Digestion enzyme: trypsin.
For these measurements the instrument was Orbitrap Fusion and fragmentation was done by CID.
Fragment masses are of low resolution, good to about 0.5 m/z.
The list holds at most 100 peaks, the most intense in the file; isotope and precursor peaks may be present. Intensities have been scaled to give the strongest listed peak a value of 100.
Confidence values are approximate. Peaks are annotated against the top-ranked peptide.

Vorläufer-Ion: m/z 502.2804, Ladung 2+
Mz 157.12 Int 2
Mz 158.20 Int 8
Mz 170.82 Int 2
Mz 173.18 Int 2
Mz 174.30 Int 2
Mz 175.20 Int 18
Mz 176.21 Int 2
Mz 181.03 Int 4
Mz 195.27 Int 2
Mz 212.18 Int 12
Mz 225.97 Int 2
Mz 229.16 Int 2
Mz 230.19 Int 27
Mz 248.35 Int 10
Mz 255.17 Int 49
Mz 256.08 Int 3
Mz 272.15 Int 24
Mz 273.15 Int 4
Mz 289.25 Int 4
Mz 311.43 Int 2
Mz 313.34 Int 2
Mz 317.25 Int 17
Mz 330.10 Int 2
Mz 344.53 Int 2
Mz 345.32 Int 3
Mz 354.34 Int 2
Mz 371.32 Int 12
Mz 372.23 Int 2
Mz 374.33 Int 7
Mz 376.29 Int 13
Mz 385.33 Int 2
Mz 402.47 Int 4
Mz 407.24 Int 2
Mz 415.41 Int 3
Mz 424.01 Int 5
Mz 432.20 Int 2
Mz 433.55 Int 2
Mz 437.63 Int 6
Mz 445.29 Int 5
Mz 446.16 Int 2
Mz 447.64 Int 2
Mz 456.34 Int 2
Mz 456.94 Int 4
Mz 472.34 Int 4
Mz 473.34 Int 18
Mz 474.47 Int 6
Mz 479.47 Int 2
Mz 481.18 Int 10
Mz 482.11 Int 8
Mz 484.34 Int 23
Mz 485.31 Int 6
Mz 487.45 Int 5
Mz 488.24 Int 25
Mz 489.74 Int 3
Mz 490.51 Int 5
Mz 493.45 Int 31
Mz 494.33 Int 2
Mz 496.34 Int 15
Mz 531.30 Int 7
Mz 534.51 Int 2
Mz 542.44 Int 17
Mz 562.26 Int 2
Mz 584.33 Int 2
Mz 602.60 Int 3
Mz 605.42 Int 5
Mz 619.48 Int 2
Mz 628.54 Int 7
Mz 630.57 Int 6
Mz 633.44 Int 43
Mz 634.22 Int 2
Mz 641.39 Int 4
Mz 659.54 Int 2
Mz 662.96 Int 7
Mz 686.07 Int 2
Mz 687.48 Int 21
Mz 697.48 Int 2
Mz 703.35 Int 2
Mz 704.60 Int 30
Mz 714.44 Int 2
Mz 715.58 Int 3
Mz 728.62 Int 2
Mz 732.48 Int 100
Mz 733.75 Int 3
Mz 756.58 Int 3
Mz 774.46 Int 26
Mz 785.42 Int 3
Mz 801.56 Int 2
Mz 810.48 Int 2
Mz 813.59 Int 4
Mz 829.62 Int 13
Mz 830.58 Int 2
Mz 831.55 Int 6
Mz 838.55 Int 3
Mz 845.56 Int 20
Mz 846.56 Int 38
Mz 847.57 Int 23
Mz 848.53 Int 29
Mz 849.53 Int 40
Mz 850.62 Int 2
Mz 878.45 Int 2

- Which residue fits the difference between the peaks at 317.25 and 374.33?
  Gap 57.08: glycine (G), residue mass 57.02.

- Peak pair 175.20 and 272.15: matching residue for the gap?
  The gap is 96.95, which matches proline (P), residue mass 97.05.

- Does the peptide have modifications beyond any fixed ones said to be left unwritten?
  Reportable modification: yes; a TMT 6/10/11-plex tag on the N-terminus and carbamidomethylation on C4.

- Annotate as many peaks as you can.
  175.20 -> y1 +R | 272.15 -> y2 +P | 371.32 -> y3 +V | 531.30 -> y4 +C[Carbamidomethyl] | 687.48 -> y6 +GV | 317.25 -> b1 +[TMT6plex]-S | 374.33 -> b2 +G | 473.34 -> b3 +V | 633.44 -> b4 +C[Carbamidomethyl] | 732.48 -> b5 +V | 829.62 -> b6 +P | 158.20 -> y1-NH3 | 714.44 -> b5-H2O | 289.25 -> a1 | 445.29 -> a3 | 605.42 -> a4 | 801.56 -> a6 | 493.45 -> prec-H2O++ | 372.23 -> y3 13C | 474.47 -> b3 13C | 830.58 -> b6 13C

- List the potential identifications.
  1. [TMT6plex]-SGVC[Carbamidomethyl]VPR - 99%

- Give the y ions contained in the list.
  y1, y2, y3, y4 and y6.